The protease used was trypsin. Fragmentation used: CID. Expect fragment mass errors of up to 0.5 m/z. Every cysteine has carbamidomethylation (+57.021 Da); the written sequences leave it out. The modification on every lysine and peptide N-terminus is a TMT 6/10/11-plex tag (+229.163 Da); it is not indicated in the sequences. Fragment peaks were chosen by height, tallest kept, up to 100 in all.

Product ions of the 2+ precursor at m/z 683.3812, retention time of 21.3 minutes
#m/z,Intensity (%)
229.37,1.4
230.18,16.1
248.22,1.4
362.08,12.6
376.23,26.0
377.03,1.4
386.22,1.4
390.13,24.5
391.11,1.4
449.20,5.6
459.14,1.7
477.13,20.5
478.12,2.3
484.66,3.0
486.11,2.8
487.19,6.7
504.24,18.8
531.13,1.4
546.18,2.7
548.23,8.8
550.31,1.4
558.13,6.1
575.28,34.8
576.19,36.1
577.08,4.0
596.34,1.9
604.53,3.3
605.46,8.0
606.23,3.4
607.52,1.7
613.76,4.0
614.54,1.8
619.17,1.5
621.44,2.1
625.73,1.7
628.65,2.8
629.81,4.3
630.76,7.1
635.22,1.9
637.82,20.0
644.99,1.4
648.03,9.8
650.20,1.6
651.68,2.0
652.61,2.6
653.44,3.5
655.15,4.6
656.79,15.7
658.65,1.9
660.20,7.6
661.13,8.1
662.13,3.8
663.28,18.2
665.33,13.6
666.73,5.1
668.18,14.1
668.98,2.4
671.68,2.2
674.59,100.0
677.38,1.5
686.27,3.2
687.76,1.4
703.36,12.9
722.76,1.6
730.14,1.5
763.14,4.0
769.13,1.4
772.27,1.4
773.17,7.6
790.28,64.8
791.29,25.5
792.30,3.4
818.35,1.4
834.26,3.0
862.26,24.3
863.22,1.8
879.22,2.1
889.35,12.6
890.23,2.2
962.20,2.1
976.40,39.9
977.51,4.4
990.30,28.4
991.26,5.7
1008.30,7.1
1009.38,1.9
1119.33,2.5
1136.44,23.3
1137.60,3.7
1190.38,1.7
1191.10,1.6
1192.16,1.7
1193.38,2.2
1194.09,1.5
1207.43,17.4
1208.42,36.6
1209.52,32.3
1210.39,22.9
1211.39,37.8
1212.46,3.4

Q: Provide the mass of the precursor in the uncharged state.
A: 1364.748 Da = 2 × (m/z − 1.00728).

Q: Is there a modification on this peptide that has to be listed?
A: No, nothing to report.

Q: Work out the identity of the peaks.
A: 376.23 -> y1, 504.24 -> y2, 575.28 -> y3, 703.36 -> y4, 790.28 -> y5, 889.35 -> y6, 976.40 -> y7, 390.13 -> b1, 477.13 -> b2, 576.19 -> b3, 663.28 -> b4, 862.26 -> b6, 990.30 -> b7, 487.19 -> y2-NH3, 686.27 -> y4-NH3, 362.08 -> a1, 449.20 -> a2, 548.23 -> a3, 674.59 -> parent-H2O²⁺, 377.03 -> y1 M+1, 391.11 -> b1 M+1, 478.12 -> b2 M+1, 577.08 -> b3 M+1, 863.22 -> b6 M+1, 890.23 -> y6 M+1, 977.51 -> y7 M+1, 991.26 -> b7 M+1

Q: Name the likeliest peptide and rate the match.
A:
- CSVSQAQK (confidence 99%)

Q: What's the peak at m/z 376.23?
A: What appears at m/z 376.23 is y1, namely the last residue (K), charge 1+.

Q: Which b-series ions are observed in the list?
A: b1, b2, b3, b4, b6 and b7.